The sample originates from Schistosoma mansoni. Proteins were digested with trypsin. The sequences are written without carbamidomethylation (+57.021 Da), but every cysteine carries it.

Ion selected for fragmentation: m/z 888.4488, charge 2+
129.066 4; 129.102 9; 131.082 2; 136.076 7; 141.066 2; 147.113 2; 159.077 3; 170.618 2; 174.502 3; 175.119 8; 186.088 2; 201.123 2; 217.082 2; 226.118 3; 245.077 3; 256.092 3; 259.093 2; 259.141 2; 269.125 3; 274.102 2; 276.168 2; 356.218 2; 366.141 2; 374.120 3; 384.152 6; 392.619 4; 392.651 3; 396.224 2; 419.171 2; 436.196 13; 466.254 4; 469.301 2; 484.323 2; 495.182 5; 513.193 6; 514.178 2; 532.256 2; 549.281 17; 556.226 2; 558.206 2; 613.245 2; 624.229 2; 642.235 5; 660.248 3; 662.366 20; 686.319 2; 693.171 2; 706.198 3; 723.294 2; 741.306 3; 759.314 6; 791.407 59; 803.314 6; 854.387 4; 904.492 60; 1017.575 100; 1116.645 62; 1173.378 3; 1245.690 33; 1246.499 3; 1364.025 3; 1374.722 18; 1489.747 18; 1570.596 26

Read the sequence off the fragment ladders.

Precursor m/z 888.4488 at 2+ works out to 1774.883 Da neutral mass.

y ladder as read from the C-terminus, with water plus a proton (19.018) as the base:
y1 175.119: +156.101 = R
y2 276.168: +101.049 = T
y3 436.196: +160.028 = C(+57.02)
y4 549.281: +113.085 = L/I
y5 662.366: +113.085 = L/I
y6 791.407: +129.041 = E
y7 904.492: +113.085 = L/I
y8 1017.575: +113.083 = L/I
y9 1116.645: +99.070 = V
y10 1245.690: +129.045 = E
y11 1374.722: +129.032 = E
y12 1489.747: +115.025 = D
What remains between the final y ion and the whole peptide (MH+)? 286.14 = residues left unassigned

Reading from the N-terminal end, the b series starts at a proton (1.007):
b? 129.066: +128.059 = tentatively Q, or A + G, order unknown
b? 186.088: +57.022 = G
b? 660.248: +474.160 = residues left unassigned
b? 759.314: +99.066 = V

Across the two ladders, b 186.088 to the complement of y 1489.747: 101.06 = T

The steps fix (128.059 Da)GTDEEVLLELLCTR, where a mass stands for residues that they leave open. Read L as L or I.

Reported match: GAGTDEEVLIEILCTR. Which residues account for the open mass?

- GA: calculated 128.059, observed 128.059
Peptide mass: 1774.877 Da (calculated).

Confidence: almost certain
Peak annotations:
175.12  y1
276.17  y2
436.20  y3
549.28  y4
662.37  y5
791.41  y6
904.49  y7
1017.58  y8
1116.65  y9
1245.69  y10
1374.72  y11
1489.75  y12
129.07  b2
186.09  b3
660.25  b7
759.31  b8
259.14  y2-NH3
419.17  y3-NH3
532.26  y4-NH3
269.13  b4-H2O
384.15  b5-H2O
513.19  b6-H2O
642.24  b7-H2O
741.31  b8-H2O
854.39  b9-H2O
131.08  internal GT-CO
141.07  internal GT-H2O
159.08  internal GT
217.08  internal TD
245.08  internal DE
256.09  internal GTD-H2O
259.09  internal EE
274.10  internal GTD
356.22  internal LIE
374.12  internal DEE
469.30  internal LIEI